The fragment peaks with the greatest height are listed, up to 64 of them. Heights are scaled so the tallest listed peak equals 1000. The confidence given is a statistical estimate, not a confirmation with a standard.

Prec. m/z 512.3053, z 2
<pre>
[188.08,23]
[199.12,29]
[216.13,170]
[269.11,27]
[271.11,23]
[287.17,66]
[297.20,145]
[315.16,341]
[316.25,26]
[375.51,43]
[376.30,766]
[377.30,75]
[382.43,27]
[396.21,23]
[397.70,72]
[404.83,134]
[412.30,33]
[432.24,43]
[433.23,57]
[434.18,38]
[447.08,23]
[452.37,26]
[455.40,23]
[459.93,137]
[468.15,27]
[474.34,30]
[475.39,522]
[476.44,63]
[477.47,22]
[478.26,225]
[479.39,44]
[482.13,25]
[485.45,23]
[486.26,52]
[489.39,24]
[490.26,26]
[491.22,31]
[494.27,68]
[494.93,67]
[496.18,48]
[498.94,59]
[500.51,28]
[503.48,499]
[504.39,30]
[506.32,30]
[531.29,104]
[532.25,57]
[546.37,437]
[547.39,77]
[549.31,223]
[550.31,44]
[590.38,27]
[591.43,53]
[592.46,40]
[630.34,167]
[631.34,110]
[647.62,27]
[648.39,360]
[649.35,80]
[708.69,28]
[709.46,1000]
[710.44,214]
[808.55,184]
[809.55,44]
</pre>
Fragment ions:
* 376.30 = y1 +K[TMT6plex]
* 475.39 = y2 +V
* 546.37 = y3 +A
* 709.46 = y4 +Y
* 808.55 = y5 +V
* 404.83 = y5++
* 216.13 = b2 +NT
* 315.16 = b3 +V
* 478.26 = b4 +Y
* 549.31 = b5 +A
* 648.39 = b6 +V
* 199.12 = b2-NH3
* 297.20 = b3-H2O
* 531.29 = b5-H2O
* 630.34 = b6-H2O
* 188.08 = a2
* 287.17 = a3
* 503.48 = p-H2O++
* 377.30 = y1 13C
* 476.44 = y2 13C
* 479.39 = b4 13C
* 547.39 = y3 13C
* 550.31 = b5 13C
* 649.35 = b6 13C
* 710.44 = y4 13C
* 809.55 = y5 13C
Sequence: NTVYAVK[TMT6plex], firm, 99%
Mods: a TMT 6/10/11-plex tag on K7
Share of listed intensity explained: 80%
Backbone bonds with an ion: 5 of 6
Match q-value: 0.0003
Protein: Interleukin-1 receptor-associated kinase 1 (IRAK1, P51617)
Location: 233-239
Protein's organism: Homo sapiens
Order not fixed by the main ion series: N1-T2

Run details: The biological material was derived from Homo sapiens. Peptides were generated by digestion with trypsin. The measurements used Orbitrap Fusion Lumos as the mass spectrometer and CID for fragmentation. Expect fragment mass errors of up to 0.5 m/z.